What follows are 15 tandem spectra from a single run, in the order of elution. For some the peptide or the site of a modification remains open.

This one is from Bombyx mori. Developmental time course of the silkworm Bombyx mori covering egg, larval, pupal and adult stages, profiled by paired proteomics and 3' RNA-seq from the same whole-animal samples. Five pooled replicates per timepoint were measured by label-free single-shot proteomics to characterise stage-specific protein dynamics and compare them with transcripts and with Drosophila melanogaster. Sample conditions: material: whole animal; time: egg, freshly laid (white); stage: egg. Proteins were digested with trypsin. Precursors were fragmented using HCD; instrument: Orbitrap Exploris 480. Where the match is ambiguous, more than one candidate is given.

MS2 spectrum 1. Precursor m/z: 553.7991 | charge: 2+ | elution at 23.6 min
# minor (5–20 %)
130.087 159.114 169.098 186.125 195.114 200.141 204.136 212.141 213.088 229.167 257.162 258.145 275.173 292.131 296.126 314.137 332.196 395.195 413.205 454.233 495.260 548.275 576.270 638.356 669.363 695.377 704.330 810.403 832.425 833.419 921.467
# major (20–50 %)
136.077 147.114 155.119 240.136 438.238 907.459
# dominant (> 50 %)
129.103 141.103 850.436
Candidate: K(cam)APDTVYQK
Match probability: 60%
Could also be: (cam)-KAPDTVYQK (10%)
Same sequence; the site is what is uncertain.
Ions assigned under the best match:
ion	m/z
y1-H2O	129.10
y1-NH3	130.09
imm Y	136.08
y1	147.11
a2	229.17
b2-NH3	240.14
b2	257.16
y2-NH3	258.15
y2	275.17
internal PDT-H2O	296.13
internal PDT	314.14
internal PDTV	413.21
y3	438.24
internal PDTVY	576.27
y5	638.36
b6	669.36
internal PDTVYQ	704.33
b7	832.43
y7	850.44
y8	921.47

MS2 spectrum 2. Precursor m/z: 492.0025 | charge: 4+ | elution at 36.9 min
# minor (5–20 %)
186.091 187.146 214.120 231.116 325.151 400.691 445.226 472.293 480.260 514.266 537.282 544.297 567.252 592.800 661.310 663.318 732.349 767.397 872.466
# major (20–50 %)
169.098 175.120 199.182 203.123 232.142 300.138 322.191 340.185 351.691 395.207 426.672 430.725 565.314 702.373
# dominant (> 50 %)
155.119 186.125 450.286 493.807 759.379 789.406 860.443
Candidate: VMK(cam)QYGQNVASHDFRK
Match probability: 55%
Could also be: (cam)-VMKQYGQNVASHDFRK (15%)
Same sequence; the site is what is uncertain.
Ions assigned under the best match:
ion	m/z
a2	203.12
b2	231.12
y5++	351.69
y6++	395.21
y7++	430.73
internal MK(cam)Q	445.23
y3	450.29
y8++	480.26
y9++	537.28
b4	544.30
y4	565.31
y10-NH3++	592.80
y5	702.37
y6	789.41
y7	860.44

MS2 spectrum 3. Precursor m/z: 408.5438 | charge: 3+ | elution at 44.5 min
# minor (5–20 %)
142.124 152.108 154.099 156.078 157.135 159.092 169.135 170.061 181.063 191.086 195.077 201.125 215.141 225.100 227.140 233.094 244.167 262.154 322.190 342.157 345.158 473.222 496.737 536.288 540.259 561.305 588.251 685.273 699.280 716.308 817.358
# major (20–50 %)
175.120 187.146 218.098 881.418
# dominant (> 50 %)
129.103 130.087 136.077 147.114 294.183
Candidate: LTQNGK(ac)MDFK
Match probability: 65%
Could also be: (ac)-LTQNGKMDFK (20%)
Same sequence; the site is what is uncertain.
Ions assigned under the best match:
ion	m/z
y1-H2O	129.10
y1-NH3	130.09
y1	147.11
a2	187.15
b2	215.14
y2	294.18
internal NGK(ac)M	473.22
y8-NH3++	496.74
y4	540.26
y7	881.42

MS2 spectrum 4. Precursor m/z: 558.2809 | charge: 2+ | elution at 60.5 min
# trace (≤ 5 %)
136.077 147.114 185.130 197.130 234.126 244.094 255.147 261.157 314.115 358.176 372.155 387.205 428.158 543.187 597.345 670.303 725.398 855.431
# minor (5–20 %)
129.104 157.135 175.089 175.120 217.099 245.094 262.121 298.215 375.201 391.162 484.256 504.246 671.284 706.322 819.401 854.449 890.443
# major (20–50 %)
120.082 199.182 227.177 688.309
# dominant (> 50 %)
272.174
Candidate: FNEQLPDPR
Match probability: 99%
Bond coverage: 7 of 8
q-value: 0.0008
Order not fixed by the main ion series: F1-N2
Ions assigned:
ion	m/z
imm F	120.08
y1	175.12
a2	234.13
internal NE	244.09
b2-NH3	245.09
y2-NH3	255.15
b2	262.12
y2	272.17
internal NEQ	372.16
y3	387.21
b3	391.16
y4	484.26
y5	597.35
y6	725.40
y7	854.45

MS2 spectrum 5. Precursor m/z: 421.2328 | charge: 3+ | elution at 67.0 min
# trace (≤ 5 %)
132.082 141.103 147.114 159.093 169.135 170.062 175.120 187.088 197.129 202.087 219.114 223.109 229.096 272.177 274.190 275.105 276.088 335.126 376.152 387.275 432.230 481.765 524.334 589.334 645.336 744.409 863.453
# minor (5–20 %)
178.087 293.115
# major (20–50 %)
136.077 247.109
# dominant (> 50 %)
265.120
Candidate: LWVGN(-nh3)GQHIVR
Match probability: 25%
Could also be: LWVGNGQ(-nh3)HIVR (15%)
Same sequence; the site is what is uncertain.
Ions assigned under the best match:
ion	m/z
imm W	159.09
y1	175.12
a2	272.18
y2	274.19
y3	387.28
y8++	432.23
y9++	481.77
y4	524.33
y8	863.45

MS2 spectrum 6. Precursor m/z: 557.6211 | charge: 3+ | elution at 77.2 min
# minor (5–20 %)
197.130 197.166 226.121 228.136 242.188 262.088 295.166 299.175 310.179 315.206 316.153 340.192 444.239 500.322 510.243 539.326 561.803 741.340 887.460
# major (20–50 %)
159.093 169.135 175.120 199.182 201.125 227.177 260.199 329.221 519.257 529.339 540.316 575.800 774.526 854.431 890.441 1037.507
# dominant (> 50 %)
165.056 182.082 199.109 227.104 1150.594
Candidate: KAVGHDGEVSGLPEIY
Match probability: 85%
Bond coverage: 4 of 15
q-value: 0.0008
Order not fixed by the main ion series: K1-G11, P13-E14
Ions assigned:
ion	m/z
y1	182.08
internal AVG	228.14
y2	295.17
internal EVS	316.15
b11++	519.26
b12++	575.80
b11	1037.51
b12	1150.59

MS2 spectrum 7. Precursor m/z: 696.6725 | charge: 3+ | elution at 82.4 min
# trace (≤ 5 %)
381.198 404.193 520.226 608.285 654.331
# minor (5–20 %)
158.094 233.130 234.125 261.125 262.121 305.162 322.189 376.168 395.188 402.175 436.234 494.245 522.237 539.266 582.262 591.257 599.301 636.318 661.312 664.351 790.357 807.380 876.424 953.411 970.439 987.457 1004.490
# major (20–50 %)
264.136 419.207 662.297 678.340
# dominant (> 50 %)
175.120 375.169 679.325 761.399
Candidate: QAAEHAAQYLQDPNFLDR selected as M+1
Match probability: 99%
Bond coverage: 9 of 17
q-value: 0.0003
Order not fixed by the main ion series: Q1-A6, N14-D17
Ions assigned:
ion	m/z
y1-NH3	158.09
y1	175.12
internal NF-CO	234.13
internal NF	262.12
y6++	381.20
b8-H2O++	395.19
b8++	404.19
b5-NH3	520.23
b6-NH3	591.26
b6	608.29
b7-H2O	661.31
b7-NH3	662.30
y5	664.35
b7	679.33
y6	761.40
b8-NH3	790.36
b8	807.38
y7	876.42
b9-NH3	953.41
b9	970.44
y8-NH3	987.46
y8	1004.49

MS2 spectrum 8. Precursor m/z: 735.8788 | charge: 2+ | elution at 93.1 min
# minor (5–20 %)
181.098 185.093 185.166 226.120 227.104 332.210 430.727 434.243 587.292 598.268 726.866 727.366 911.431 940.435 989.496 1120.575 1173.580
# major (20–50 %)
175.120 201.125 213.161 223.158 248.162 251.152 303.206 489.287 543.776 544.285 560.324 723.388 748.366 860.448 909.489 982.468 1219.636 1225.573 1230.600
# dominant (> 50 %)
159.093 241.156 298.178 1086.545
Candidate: (fo)-VIGSPEHYAWGVK
Match probability: 85%
Bond coverage: 10 of 12
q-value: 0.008
Order not fixed by the main ion series: V1-I2, V12-K13
Ions assigned:
ion	m/z
imm W	159.09
internal SP	185.09
a2	213.16
internal PE	227.10
b2	241.16
b3	298.18
y3	303.21
y7++	430.73
y4	489.29
y9++	543.78
y5	560.32
y10++	587.29
internal PEHYA	598.27
y6	723.39
precursor-H2O++	726.87
precursor-NH3++	727.37
b7	748.37
y7	860.45
b8	911.43
b9	982.47
y8	989.50
y9	1086.55
y10	1173.58
b11	1225.57
y11	1230.60

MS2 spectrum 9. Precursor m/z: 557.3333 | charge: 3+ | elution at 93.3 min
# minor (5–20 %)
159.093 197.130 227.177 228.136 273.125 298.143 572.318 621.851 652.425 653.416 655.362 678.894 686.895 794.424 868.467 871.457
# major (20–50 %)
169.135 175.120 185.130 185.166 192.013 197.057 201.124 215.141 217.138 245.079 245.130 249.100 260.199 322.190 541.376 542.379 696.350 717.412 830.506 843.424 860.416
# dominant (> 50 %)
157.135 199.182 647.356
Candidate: ALILEDK(cam)SGAIIELK
Match probability: 35%
Ions assigned:
ion	m/z
a2	157.14
b2	185.13
y2	260.20
y12++	686.90
y8	830.51

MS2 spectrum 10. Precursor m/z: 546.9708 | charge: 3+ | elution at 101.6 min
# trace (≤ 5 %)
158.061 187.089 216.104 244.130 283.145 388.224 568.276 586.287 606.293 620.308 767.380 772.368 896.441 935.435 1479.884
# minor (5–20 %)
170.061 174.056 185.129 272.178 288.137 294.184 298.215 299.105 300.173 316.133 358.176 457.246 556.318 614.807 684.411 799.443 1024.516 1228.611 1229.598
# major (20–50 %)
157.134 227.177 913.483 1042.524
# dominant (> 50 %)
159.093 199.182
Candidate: LIALWENN(deam)KVYFK
Match probability: 95%
Bond coverage: 10 of 12
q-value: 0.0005
Order not fixed by the main ion series: F12-K13
Ions assigned:
ion	m/z
internal IA-CO	157.13
imm W	159.09
internal IA	185.13
a2	199.18
b2	227.18
internal N(deam)K	244.13
internal LW-CO	272.18
internal WE-CO	288.14
y2	294.18
b3	298.22
internal LW	300.17
internal WE	316.13
internal NN(deam)K	358.18
y3	457.25
y4	556.32
y9-NH3++	606.29
y9++	614.81
y5	684.41
y6	799.44
y7	913.48
y8-H2O	1024.52
y8	1042.52
y9	1228.61

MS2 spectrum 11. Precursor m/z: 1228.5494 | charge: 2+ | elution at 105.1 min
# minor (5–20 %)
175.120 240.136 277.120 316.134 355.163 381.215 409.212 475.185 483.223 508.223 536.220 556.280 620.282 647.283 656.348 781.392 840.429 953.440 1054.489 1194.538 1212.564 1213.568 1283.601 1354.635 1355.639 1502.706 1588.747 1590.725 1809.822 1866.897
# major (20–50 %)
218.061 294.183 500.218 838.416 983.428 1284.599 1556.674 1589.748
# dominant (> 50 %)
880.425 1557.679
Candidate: GC(cam)LPAM(ox)GYSFAAGTTDGPGAFDFK selected as M+2
Match probability: 95%
Bond coverage: 12 of 23
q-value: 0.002
Order not fixed by the main ion series: G1-C2, L3-Y8, S9-F10, G13-T14, P18-A20, F23-K24
Ions assigned:
ion	m/z
b2	218.06
y2	294.18
internal PAM(ox)	316.13
y3	409.21
internal PAM(ox)GY	536.22
y4	556.28
y7	781.39
y8	838.42
y9	953.44
y10	1054.49
y12-H2O	1194.54
y12	1212.56
y12 isotope	1213.57
y13	1283.60
y13 isotope	1284.60
y14	1354.64
y14 isotope	1355.64
y16	1588.75
y16 isotope	1589.75

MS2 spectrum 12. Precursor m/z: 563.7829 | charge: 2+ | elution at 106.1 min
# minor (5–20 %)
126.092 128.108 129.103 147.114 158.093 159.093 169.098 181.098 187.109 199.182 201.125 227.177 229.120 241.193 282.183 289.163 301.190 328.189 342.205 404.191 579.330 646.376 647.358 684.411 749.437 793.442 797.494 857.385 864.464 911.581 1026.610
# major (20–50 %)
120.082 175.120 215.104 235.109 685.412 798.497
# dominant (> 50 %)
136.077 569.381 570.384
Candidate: (ac)-GYDGLSLFGR
Match probability: 40%
Ions assigned:
ion	m/z
imm F	120.08
imm Y	136.08
y1-NH3	158.09
y1	175.12
a2	235.11
y5	579.33
y7	749.44
y8	864.46

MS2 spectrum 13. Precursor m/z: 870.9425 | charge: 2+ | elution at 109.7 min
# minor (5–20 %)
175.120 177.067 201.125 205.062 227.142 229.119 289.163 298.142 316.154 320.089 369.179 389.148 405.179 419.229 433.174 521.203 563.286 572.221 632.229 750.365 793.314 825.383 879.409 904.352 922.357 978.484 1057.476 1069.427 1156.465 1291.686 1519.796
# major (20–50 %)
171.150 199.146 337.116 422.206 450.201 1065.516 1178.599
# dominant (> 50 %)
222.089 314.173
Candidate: not identified

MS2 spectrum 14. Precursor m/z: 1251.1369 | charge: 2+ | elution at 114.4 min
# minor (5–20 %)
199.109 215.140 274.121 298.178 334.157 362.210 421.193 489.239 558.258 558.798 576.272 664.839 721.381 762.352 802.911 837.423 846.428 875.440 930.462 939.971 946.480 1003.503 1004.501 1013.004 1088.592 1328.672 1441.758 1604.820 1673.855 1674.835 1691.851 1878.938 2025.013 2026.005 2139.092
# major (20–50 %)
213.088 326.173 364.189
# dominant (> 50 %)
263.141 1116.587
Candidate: KAVGHD(-h2o)GEVAGLPDIYSWFITPF
Match probability: 60%
Could also be: KAVGHDGE(-h2o)VAGLPDIYSWFITPF (25%)
Same sequence; the site is what is uncertain.
Ions assigned under the best match:
ion	m/z
internal TP	199.11
internal PD	213.09
internal IT	215.14
y2	263.14
internal SW	274.12
internal LPD	326.17
internal WF	334.16
internal FIT	362.21
y3	364.19
internal SWF	421.19
internal PDIY	489.24
b12++	558.80
internal PDIYS	576.27
b14++	664.84
b15++	721.38
internal PDIYSW	762.35
b16++	802.91
b17-H2O++	837.42
b17++	846.43
b9	875.44
b18-H2O++	930.46
b10	946.48
b11	1003.50
b11 isotope	1004.50
b19++	1013.00
a12	1088.59
b12	1116.59
b14	1328.67
b15	1441.76
b16	1604.82
b17-H2O	1673.86
b17-NH3	1674.84
b17	1691.85
b19	2025.01
b19 isotope	2026.01

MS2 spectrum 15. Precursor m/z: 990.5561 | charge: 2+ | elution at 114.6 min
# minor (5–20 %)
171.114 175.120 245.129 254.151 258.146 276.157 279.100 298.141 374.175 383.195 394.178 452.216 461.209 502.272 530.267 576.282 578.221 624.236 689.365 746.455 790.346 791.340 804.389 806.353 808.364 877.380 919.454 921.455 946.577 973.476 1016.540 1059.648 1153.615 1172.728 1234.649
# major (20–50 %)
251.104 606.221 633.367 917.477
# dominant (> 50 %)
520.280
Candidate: (ac)-KFNDNFILTVILPFEK
Match probability: 90%
Bond coverage: 9 of 15
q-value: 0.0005
Order not fixed by the main ion series: F2-F6, T9-V10, P13-F14
Ions assigned:
ion	m/z
b1	171.11
internal PF	245.13
y2-H2O	258.15
y2	276.16
internal PFE	374.18
y4-H2O	502.27
y4	520.28
y5	633.37
y6	746.46
b6-H2O	790.35
b6-NH3	791.34
b6	808.36
b15++	917.48
b7	921.46
y8	946.58
b8-H2O	1016.54
y9	1059.65
y10	1172.73
b10	1234.65